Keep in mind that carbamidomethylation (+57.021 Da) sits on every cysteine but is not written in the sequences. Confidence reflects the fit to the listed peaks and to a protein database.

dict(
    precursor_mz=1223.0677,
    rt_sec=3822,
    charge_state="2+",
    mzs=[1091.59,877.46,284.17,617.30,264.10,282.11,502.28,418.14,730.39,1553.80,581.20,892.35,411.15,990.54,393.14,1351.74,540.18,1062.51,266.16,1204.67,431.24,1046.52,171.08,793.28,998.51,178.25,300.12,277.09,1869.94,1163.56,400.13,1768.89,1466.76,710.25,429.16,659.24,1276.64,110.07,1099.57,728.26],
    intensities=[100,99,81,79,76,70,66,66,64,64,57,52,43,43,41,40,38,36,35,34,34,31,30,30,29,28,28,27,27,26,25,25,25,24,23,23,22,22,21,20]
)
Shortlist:
- [Acetyl]-EQEM[Oxidation]TSQSDFITLFIDAFHK [about even, 55%]
Precursor neutral mass: 2444.121 Da
Peaks accounted for: immonium H (110.07); y2-H2O (266.16); int. EM[Oxidation] (277.09); b2-H2O (282.11); y2 (284.17); b2 (300.12); b3-H2O (411.15); b3 (429.16); y3 (431.24); y4 (502.28); y5 (617.30); b5-H2O (659.24); y6 (730.39); y7 (877.46); y8 (990.54); y9 (1091.59); y10 (1204.67); y11 (1351.74); y12 (1466.76); y13 (1553.80); y15 (1768.89); y16 (1869.94)

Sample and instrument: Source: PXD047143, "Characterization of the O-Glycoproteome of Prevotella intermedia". Taxon: Prevotella intermedia ATCC 25611 = DSM 20706. Recorded for this sample: strain: ATCC 25611. The digest was prepared with trypsin. Spectrometer: Orbitrap Fusion Lumos.